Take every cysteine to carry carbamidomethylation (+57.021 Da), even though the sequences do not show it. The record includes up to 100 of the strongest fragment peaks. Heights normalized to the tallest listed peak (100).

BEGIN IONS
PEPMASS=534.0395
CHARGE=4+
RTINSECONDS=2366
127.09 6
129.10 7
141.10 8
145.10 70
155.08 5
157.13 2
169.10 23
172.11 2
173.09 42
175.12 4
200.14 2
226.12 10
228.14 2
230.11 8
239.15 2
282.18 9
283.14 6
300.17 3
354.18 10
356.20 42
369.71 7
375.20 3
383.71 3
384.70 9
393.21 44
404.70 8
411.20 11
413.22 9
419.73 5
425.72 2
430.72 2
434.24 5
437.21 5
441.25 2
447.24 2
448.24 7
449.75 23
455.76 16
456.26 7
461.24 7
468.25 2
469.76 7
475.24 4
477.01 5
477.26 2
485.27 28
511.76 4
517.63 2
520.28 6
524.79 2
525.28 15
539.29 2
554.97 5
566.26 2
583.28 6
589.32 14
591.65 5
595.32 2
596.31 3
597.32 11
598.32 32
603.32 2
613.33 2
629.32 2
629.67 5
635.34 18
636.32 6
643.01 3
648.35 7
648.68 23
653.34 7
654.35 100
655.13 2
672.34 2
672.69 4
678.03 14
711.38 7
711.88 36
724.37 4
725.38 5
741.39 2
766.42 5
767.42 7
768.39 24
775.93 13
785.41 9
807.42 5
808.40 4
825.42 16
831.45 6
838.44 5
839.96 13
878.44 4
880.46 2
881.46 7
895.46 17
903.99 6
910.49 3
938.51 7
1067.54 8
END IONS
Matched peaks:
mz,ion
654.35,y18 3+
145.10,a2
393.21,y7 2+
356.20,y10 3+
173.09,b2
711.88,y13 2+
598.32,y11 2+
485.27,y9 2+
768.39,y7-NH3
169.10,internal PA
449.75,y8 2+
635.34,y17 3+
825.42,b8
525.28,y10-NH3 2+
678.03,y19 3+
589.32,y11-H2O 2+
839.96,y15 2+
775.93,y14 2+
411.20,internal GPQQ
354.18,internal PQQ
226.12,internal PQ
282.18,internal PAL
384.70,y7-NH3 2+
413.22,b8 2+
785.41,y7
1067.54,b10
141.10,internal PA-CO
404.70,b8-NH3 2+
230.11,b3
881.46,y8-NH3
938.51,b9
461.24,b9-NH3 2+
469.76,b9 2+
767.42,y14-NH3 2+
711.38,b7
903.99,y16 2+
831.45,y15-NH3 2+
283.14,internal GPQ
583.28,b6
155.08,b2-H2O
807.42,b8-H2O
437.21,b5-H2O
475.24,y4
808.40,b8-NH3
175.12,y1
517.63,y14 3+
441.25,y8-NH3 2+
228.14,internal NL
200.14,internal NL-CO
566.26,b6-NH3
What it could be: {"TAGPQQKNLEPALPGRWGGR": "confident, 99%"}
Modified residues: none
Precursor mass error: +2.3 ppm
Explained intensity: 76%
From protein: Mortality factor 4-like protein 2 (MORF4L2, Q15014)
Measured neutral mass: 2132.129 Da

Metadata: Derived from Homo sapiens. Digestion of the proteins employed trypsin. Fragmentation mode: HCD.